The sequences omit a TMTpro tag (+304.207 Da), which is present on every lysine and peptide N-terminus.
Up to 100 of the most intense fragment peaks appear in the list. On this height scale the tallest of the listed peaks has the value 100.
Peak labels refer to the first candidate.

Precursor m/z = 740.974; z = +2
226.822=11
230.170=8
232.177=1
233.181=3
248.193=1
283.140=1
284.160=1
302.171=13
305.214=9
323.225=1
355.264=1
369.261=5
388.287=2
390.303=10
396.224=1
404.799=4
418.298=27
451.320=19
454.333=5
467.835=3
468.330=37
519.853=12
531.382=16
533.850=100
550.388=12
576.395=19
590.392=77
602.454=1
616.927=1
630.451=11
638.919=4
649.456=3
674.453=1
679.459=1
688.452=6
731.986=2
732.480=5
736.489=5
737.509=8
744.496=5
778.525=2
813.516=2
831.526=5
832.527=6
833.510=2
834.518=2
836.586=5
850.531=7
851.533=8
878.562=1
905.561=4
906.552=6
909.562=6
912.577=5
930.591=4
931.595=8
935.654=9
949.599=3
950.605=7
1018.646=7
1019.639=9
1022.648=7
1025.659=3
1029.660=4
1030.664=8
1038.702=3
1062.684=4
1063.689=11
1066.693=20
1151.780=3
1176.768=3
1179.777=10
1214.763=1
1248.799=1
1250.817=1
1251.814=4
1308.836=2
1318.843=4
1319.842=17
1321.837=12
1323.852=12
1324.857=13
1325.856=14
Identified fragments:
- y3 +PVS, 302.171
- b1 +K, 737.509
- b2 +V, 836.586
- b3 +V, 935.654
- b4 +M, 1066.693
- b4++, 533.850
- b5 +I, 1179.777
- b5++, 590.392
- b6++ +P, 638.919
- b7++ +V, 688.452
- y3-H2O, 284.160
- a4, 1038.702
- a5, 1151.780
- intact tag, 305.214
Call: KVVMIPVS
Probability: 98%
Modifications: only the fixed ones
Formula: C56[13C]14H123N11[15N]4O16S
Theoretical neutral mass: 1479.9344 Da
Share of listed intensity explained: 37%
Backbone bonds with an ion: 7 of 7
Neutral mass: 1479.933 Da
Stretches of unproven order: none
Likely interfering peptide: ILVNSVVK, 2+, precursor 740.49. Ions: y1 451.320, b2 531.382, y2 550.388, b3 630.451, y3 649.456, y4 736.489, b4 744.496, b5 831.526, y5 850.531, b6 930.591, y6 949.599, b7 1029.660, y7 1062.684

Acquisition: Digest: trypsin. Instrument | Orbitrap Fusion Lumos.